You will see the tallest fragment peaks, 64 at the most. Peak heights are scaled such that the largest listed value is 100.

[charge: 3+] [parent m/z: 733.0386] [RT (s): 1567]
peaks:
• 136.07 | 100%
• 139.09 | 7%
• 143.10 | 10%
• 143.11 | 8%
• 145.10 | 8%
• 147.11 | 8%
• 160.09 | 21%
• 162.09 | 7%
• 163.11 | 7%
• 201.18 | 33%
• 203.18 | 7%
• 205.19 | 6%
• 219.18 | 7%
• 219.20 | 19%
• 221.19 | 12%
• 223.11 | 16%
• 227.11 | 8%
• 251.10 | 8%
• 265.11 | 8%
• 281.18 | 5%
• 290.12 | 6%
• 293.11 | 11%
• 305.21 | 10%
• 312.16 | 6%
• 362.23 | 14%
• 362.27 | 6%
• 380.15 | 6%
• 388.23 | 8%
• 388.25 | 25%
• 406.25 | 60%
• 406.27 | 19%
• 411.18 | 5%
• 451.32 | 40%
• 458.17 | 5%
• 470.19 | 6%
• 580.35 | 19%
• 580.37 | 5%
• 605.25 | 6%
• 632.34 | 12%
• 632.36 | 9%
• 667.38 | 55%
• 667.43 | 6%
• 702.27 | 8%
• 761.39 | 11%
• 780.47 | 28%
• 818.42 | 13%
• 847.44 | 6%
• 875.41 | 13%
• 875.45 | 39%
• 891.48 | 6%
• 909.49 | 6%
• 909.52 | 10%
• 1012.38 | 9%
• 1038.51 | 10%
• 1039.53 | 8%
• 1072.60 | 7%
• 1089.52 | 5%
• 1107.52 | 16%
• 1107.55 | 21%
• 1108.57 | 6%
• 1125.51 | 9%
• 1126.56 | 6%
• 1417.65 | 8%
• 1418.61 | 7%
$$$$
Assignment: [iTRAQ8plex]-TPEEGGYSYEISEK[iTRAQ8plex] (0.99)
Mods: an iTRAQ 8-plex tag on the N-terminus and an iTRAQ 8-plex tag on K14; Formula: C83[13C]14H149N21[15N]2O34; Calculated monoisotopic mass: 2196.1048 Da; Precursor mass error: -4.9 ppm; Matched intensity: 48%; Backbone bonds with an ion: 12 of 13; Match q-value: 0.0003; Measured neutral mass: 2196.094 Da
Fragment ions: {"immonium Y": 136.07, "y3": 667.38, "y1": 451.32, "b6": 875.45, "y4": 780.47, "b1": 406.27, "y2": 580.35, "internal YS-CO": 223.11, "b8-H2O": 1107.52, "b5": 818.42, "b4": 761.39, "internal YE": 293.11, "b7": 1038.51, "y5": 909.52, "b3": 632.36, "internal YS": 251.10, "b10": 1417.65, "y6": 1072.60, "internal PEEGG": 470.19, "internal SYE": 380.15}

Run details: Sampled organism(s): Mus musculus. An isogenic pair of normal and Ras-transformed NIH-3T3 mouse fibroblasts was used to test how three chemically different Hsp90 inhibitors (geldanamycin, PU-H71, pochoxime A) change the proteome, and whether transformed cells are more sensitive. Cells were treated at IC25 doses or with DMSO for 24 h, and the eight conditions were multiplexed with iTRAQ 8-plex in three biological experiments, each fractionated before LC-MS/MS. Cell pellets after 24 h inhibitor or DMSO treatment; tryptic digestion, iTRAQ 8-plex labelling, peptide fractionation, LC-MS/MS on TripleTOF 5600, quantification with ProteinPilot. Sample conditions: material: cultured fibroblast cells; time: 24 h treatment; medium: DMEM with 10% fetal bovine serum; mixed in run: normal NIH-3T3 and Ras-transformed NIH-3T3 cells treated with vehicle (DMSO), geldanamycin, PU-H71 or pochoxime A. Proteolysis: trypsin. What were the spectra measured on? TripleTOF 5600.